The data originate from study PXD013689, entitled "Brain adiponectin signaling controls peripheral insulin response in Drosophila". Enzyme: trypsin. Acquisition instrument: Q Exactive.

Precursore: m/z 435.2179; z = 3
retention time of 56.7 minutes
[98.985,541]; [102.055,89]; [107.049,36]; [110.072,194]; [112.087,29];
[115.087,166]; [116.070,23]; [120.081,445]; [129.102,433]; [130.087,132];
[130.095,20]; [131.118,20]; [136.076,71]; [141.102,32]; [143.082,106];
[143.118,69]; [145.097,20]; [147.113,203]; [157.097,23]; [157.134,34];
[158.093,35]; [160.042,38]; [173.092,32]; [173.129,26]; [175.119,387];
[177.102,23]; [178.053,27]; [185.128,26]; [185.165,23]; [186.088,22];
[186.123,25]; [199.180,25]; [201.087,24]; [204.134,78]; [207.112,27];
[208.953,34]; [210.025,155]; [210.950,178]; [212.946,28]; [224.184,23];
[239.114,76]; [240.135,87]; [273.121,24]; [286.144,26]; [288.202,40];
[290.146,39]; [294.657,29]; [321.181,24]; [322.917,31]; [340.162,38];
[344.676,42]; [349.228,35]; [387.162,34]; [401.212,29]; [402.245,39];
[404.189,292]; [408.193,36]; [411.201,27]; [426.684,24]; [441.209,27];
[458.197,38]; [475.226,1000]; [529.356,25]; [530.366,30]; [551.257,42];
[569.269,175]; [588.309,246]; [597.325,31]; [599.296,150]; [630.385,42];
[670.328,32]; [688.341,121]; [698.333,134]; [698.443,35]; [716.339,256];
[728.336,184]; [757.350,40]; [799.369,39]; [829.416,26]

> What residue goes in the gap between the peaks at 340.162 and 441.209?
The match is threonine (T): gap 101.047, residue mass 101.048.

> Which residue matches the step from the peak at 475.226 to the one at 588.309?
With a residue mass of 113.084, leucine or isoleucine (L/I) matches the gap of 113.083.

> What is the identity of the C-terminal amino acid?
Arginine (R).

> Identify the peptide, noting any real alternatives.
TTHTAGFLANDR
Match confidence: 99%

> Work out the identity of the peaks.
y1 +R at 175.119, y2 +D at 290.146, y3 +N at 404.189, y4 +A at 475.226, y5 +L at 588.309, y5++ at 294.657, b3 +TTH at 340.162, b4 +T at 441.209, b6 +AG at 569.269, b7 +F at 716.339, b8 +L at 829.416, y1-NH3 at 158.093, y2-NH3 at 273.121, y3-NH3 at 387.162, y4-NH3 at 458.197, y5-NH3++ at 286.144, b6-H2O at 551.257, a7 at 688.341, internal TA-CO at 145.097, internal LA-CO at 157.134, internal TA at 173.092, internal LA at 185.128, internal AN at 186.088, internal TH at 239.114, internal THTA at 411.201, Imm-H at 110.072, Imm-R-NH3 at 112.087, Imm-F at 120.081

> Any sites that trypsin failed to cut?
None were missed.

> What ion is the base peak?
m/z 475.226: y4, the last 4 residues (ANDR), charge 1+.